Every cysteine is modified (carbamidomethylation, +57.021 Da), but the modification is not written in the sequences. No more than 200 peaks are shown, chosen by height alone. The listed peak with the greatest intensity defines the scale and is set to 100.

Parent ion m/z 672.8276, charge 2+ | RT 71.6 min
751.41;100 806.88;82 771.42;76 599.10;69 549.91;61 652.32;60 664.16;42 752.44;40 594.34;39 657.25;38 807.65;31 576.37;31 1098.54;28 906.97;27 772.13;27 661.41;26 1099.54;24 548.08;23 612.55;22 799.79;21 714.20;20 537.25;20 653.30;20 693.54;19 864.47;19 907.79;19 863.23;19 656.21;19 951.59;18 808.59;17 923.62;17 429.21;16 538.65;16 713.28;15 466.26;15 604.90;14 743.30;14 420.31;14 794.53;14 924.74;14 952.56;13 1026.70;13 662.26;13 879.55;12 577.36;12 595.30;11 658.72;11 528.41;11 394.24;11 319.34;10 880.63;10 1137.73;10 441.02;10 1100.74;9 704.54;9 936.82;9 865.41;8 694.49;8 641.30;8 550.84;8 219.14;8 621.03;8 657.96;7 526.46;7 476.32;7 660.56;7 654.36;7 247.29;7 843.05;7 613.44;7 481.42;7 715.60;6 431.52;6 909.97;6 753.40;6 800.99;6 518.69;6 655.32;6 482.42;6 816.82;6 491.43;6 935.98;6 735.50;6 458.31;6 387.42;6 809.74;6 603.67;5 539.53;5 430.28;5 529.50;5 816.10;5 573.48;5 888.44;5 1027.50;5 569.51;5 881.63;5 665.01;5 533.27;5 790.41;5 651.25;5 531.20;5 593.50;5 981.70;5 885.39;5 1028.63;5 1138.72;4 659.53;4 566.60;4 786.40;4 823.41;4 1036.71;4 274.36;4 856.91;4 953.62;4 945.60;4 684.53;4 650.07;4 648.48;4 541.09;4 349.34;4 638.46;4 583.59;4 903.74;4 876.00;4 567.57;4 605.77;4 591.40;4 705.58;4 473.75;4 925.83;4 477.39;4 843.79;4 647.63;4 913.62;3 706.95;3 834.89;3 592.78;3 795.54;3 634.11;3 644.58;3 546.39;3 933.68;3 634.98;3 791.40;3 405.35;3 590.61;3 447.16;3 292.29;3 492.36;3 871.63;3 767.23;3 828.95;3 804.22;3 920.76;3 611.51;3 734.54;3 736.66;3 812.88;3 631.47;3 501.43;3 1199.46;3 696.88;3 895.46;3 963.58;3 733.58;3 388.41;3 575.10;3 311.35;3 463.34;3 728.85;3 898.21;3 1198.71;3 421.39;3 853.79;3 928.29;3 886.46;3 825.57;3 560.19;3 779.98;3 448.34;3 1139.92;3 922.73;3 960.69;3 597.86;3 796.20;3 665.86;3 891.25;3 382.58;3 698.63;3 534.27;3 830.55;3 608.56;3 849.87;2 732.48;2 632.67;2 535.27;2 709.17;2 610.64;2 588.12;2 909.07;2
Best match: VSVNHGVEGDFGK
P(correct): 35%
Alternative assignments: MLHVCQKEGSR, 5%
Neutral mass: 1343.641 Da
Peak identities under the best match: 466.26 y4+, 652.32 y6+, 751.41 y7+, 537.25 b5+, 594.34 b6+, 693.54 b7+, 879.55 b9+, 790.41 y8-H2O+, 576.37 b6-H2O+, 664.16 parent-H2O++, 577.36 b6-H2O+ M+1, 595.30 b6+ M+1, 653.30 y6+ M+1, 694.49 b7+ M+1, 752.44 y7+ M+1

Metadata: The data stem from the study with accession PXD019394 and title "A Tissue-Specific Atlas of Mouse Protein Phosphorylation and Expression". The sample is from Mus musculus. The sample: run type: fraction series; material: brain; extract: whole proteome, in-gel tryptic digest; fraction: 9. Digestion enzyme: trypsin. Instrument = LTQ Orbitrap; fragmentation = CID. Fragment masses are of low resolution, good to about 0.5 m/z.